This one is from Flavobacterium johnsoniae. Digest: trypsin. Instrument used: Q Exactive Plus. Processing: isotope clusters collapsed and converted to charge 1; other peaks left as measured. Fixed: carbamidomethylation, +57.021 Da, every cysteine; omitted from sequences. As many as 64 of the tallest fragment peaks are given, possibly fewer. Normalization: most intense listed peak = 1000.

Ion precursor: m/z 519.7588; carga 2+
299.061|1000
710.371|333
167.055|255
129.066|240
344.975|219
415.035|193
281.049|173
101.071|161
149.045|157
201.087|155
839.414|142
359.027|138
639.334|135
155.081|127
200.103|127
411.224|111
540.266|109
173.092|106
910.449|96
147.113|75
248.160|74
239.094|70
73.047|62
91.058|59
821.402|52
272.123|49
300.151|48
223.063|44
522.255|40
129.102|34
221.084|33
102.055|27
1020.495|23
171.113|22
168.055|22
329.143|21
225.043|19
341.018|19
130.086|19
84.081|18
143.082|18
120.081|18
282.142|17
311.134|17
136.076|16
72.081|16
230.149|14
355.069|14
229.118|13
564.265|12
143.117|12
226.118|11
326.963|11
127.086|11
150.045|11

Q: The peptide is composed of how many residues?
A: 10 residues long.

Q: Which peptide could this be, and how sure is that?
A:
1. GAAEAVEYTK (confidence 99%)

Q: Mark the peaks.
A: 72.081 is imm. V, 84.081 is imm. K-NH3, 101.071 is a2, 102.055 is imm. E, 129.066 is b2, 129.102 is y1-H2O, 130.086 is y1-NH3, 136.076 is imm. Y, 147.113 is y1, 200.103 is b3, 230.149 is y2-H2O, 248.160 is y2, 272.123 is internal-AAE, 311.134 is b4-H2O, 329.143 is b4, 411.224 is y3, 522.255 is y4-H2O, 540.266 is y4, 639.334 is y5, 710.371 is y6, 821.402 is y7-H2O, 839.414 is y7, 910.449 is y8